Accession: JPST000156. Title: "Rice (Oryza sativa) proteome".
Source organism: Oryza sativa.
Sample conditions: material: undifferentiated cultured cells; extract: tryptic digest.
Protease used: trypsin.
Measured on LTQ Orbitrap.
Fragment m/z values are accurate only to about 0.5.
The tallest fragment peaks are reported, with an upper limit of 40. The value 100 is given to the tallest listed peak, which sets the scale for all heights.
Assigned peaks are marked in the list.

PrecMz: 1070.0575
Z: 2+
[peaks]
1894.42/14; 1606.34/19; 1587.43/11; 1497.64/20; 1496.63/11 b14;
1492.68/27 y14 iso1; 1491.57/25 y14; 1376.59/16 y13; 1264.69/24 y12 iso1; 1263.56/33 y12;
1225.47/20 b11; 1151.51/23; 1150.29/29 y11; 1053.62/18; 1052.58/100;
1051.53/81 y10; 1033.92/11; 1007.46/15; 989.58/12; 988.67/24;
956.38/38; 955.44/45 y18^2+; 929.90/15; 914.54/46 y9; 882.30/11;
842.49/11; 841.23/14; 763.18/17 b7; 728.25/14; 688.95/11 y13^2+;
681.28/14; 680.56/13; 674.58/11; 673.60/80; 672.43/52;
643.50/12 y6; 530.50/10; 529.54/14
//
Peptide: NDFGTIDILVHSLANGPEVK
Probability correct: 99%
PTMs: none
Molecular formula: C95H151N25O31
Mass error: -0.2 ppm
Matched intensity: 41%
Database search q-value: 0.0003
Precursor neutral mass: 2138.100 Da